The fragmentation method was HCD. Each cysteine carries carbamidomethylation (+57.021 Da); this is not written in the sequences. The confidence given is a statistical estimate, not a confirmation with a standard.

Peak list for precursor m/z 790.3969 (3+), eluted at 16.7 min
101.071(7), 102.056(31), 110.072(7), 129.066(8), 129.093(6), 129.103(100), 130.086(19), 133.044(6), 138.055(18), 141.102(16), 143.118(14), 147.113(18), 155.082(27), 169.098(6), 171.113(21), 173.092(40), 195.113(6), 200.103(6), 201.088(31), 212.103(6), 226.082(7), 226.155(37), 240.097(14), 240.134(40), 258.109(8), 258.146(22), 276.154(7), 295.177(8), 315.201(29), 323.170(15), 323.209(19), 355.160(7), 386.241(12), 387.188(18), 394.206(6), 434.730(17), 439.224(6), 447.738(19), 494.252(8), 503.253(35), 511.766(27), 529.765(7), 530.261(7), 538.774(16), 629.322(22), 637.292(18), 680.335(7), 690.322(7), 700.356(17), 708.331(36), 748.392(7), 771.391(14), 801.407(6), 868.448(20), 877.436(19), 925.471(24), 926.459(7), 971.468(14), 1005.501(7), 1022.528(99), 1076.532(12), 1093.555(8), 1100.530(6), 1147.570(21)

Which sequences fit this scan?
AEPPKAPEQEQAAPGPAAGGEAPKA
Match confidence: 98%

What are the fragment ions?
101.071 is Q immonium; 102.056 is E immonium; 129.066 is AG internal; 141.102 is AP-CO internal; 155.082 is PG internal; 169.098 is AP internal; 173.092 is a2+; 195.113 is PP internal; 200.103 is QA internal; 201.088 is b2+; 226.155 is PK internal; 240.097 is EQ-H2O internal; 240.134 is AAP internal; 258.109 is EQ internal; 258.146 is y5++; 315.201 is y3+; 323.170 is APGP internal; 323.209 is PPK internal; 355.160 is PEQ internal; 386.241 is y4+; 394.206 is PGPAA internal; 434.730 is y10++; 503.253 is y12-NH3++; 511.766 is y12++; 530.261 is b10-H2O++; 538.774 is y13-NH3++; 629.322 is y7+; 700.356 is y8+; 771.391 is y9+; 868.448 is y10+; 925.471 is y11+; 1005.501 is y12-NH3+; 1022.528 is y12+; 1076.532 is b23++; 1093.555 is y13+; 1147.570 is y14-NH3+

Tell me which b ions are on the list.
b2 and b23.

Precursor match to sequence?
The mass error is +1.3 ppm, as the calculated m/z is 790.3959.